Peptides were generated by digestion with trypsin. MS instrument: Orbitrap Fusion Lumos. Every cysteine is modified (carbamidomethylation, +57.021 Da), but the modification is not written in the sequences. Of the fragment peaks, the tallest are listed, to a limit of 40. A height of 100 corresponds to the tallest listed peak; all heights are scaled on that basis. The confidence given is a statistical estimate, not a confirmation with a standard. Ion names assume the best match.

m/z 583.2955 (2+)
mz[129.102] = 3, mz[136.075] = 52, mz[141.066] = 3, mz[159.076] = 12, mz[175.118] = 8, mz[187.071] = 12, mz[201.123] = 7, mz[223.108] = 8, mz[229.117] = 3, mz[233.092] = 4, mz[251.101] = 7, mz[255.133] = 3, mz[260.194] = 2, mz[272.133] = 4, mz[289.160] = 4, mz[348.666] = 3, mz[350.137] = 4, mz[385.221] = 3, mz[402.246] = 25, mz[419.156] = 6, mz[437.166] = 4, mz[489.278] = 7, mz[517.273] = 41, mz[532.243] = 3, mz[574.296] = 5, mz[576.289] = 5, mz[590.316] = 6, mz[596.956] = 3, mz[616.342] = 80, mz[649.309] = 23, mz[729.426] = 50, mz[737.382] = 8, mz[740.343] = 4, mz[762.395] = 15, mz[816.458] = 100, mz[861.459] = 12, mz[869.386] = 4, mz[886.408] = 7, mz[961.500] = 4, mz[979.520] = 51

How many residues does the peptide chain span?
It contains 10 residues.

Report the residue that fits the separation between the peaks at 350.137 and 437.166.
That is a gap of 87.029, so it matches serine (S) (residue mass 87.032).

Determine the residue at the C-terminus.
Arginine (R).

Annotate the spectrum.
y7 = 816.458; y5 = 616.342; Imm-Y = 136.075; y8 = 979.520; y6 = 729.426; y4 = 517.273; y3 = 402.246; a2 = 159.076; b2 = 187.071; y1 = 175.118; int. YS-CO = 223.108; int. YS = 251.101; int. SL = 201.123; b4-H2O = 419.156; precursor-H2O++ = 574.296; y8-H2O = 961.500; int. YS-H2O = 233.092; y2 = 289.160; b3 = 350.137; b4 = 437.166; y2-NH3 = 272.133; y3-NH3 = 385.221; b5-H2O = 532.243; int. DL = 229.117

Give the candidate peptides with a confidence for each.
GEYSLVDLNR
Posterior probability: 99%

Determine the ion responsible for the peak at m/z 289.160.
Ion: y2. m/z: 289.160. Corresponds to the last 2 residues (NR), charge 1+.

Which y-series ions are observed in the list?
y1, y2, y3, y4, y5, y6, y7 and y8.

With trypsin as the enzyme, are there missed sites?
No site was missed.